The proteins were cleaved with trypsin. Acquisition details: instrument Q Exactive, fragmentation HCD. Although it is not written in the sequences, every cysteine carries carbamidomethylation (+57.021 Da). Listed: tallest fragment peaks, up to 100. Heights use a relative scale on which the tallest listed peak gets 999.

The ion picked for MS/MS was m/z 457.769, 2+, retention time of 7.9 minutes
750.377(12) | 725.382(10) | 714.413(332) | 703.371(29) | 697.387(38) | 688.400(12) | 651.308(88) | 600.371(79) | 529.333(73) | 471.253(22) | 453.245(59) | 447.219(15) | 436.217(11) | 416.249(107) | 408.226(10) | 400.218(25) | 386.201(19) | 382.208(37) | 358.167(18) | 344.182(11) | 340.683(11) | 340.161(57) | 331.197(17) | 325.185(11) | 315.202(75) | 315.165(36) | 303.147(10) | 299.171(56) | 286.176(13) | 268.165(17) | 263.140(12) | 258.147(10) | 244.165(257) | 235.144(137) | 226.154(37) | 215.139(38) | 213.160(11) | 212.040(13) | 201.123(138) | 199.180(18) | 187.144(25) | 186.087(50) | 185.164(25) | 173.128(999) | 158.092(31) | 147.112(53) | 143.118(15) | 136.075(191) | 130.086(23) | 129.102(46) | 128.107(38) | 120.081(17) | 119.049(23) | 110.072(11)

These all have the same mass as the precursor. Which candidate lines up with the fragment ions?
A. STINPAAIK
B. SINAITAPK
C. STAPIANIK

The answer is SINAITAPK, option B. The b and y ion matches total 1 for A, 10 for B and 1 for C.

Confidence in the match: very high
Marked peaks: y(1)-H2O 129.102, y(1)-NH3 130.086, y(1) 147.112, internal-NA-CO 158.092, a(2) 173.128, internal-NA 186.087, internal-IT-CO 187.144, b(2) 201.123, internal-IT 215.139, y(2)-H2O 226.154, y(2) 244.165, internal-AIT-H2O 268.165, internal-AIT 286.176, internal-INA 299.171, b(3) 315.165, y(3) 315.202, b(4) 386.201, internal-NAIT 400.218, y(4) 416.249, y(5) 529.333, y(6) 600.371, y(7)-NH3 697.387, y(7) 714.413